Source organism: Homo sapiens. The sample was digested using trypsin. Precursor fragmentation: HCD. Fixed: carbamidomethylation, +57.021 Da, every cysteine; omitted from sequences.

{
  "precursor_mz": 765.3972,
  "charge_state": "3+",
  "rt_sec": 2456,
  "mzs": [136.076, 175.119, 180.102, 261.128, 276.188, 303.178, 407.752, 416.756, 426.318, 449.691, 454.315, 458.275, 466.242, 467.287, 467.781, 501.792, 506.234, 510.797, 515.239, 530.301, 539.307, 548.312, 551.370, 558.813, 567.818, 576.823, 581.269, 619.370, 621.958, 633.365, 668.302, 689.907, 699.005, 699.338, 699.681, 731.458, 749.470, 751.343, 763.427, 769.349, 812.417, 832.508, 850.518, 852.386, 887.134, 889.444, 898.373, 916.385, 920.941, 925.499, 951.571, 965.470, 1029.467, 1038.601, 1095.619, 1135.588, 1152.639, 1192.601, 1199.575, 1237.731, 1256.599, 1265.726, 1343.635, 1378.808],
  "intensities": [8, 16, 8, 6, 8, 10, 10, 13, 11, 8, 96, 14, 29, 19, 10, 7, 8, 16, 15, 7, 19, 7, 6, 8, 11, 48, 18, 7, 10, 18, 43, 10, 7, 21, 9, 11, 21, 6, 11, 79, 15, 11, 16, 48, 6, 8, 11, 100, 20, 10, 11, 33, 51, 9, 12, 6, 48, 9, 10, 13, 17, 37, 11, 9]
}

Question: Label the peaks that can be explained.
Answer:
* 175.119 = y1
* 303.178 = y2
* 466.242 = y3
* 581.269 = y4
* 668.302 = y5
* 769.349 = y6
* 916.385 = y7
* 1029.467 = y8
* 515.239 = y8^2
* 1199.575 = y10
* 1256.599 = y11
* 1343.635 = y12
* 920.941 = y17^2
* 454.315 = b4
* 551.370 = b5
* 276.188 = b5^2
* 749.470 = b7
* 850.518 = b8
* 951.571 = b9
* 1038.601 = b10
* 1095.619 = b11
* 548.312 = b11^2
* 1152.639 = b12
* 576.823 = b12^2
* 1265.726 = b13
* 633.365 = b13^2
* 1378.808 = b14
* 689.907 = b14^2
* 763.427 = b15^2
* 751.343 = y6-H2O
* 852.386 = y7-CH4SO
* 898.373 = y7-H2O
* 449.691 = y7-H2O^2
* 965.470 = y8-CH4SO
* 506.234 = y8-H2O^2
* 1192.601 = y11-CH4SO
* 731.458 = b7-H2O
* 832.508 = b8-H2O
* 416.756 = b8-H2O^2
* 510.797 = b10-H2O^2
* 539.307 = b11-H2O^2
* 567.818 = b12-H2O^2
* 426.318 = a4
* 1237.731 = a13
* 261.128 = int. IM(+15.99)
* 136.076 = Y immonium

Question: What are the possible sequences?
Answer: {"VRVVPPTTTSGGLIM(+15.99)TSDYQR": 0.99}